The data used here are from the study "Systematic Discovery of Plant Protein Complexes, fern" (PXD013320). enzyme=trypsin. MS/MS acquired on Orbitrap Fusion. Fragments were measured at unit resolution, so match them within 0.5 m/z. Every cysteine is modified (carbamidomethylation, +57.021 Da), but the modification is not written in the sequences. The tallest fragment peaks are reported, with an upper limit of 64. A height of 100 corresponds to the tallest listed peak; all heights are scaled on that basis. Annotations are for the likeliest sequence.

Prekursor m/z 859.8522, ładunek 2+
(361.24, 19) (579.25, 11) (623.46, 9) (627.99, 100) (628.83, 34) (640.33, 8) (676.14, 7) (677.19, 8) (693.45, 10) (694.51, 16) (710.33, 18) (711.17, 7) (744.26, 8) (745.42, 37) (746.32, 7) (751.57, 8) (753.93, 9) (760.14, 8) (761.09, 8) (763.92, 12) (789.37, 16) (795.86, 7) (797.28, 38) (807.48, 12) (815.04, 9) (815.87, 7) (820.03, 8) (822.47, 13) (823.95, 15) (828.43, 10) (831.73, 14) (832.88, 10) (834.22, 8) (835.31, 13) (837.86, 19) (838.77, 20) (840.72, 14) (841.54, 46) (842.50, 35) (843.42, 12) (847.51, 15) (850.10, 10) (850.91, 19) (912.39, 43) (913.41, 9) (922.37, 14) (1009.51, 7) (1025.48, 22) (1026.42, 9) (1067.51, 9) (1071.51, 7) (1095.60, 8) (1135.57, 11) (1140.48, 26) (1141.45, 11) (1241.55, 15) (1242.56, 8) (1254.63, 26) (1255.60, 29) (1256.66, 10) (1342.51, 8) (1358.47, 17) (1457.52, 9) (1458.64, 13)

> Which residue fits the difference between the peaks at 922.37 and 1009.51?
The gap comes to 87.14. The residue that fits is serine (S), residue mass 87.03.

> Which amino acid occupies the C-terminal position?
R (arginine).

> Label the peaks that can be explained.
361.24 is y2, 579.25 is b5, 676.14 is b6-H2O, 677.19 is b6-NH3, 710.33 is y5, 711.17 is y5 isotope, 789.37 is b7-H2O, 797.28 is y6, 850.91 is precursor-H2O^2+, 912.39 is y7, 913.41 is y7 isotope, 922.37 is b8, 1009.51 is b9, 1025.48 is y8, 1026.42 is y8 isotope, 1140.48 is y9, 1141.45 is y9 isotope, 1241.55 is y10, 1242.56 is y10 isotope, 1342.51 is y11, 1358.47 is b12, 1457.52 is y12

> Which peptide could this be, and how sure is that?
TCDTTDLDSSFDWR
Reliability: very high

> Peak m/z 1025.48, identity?
That peak, m/z 1025.48, is y8: the last 8 residues (LDSSFDWR), charge 1+.

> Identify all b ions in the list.
b5, b8, b9 and b12.

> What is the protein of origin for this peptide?
Uncharacterized protein (KP509_04G044200, A0A8T2UYS3), residues 134 to 147.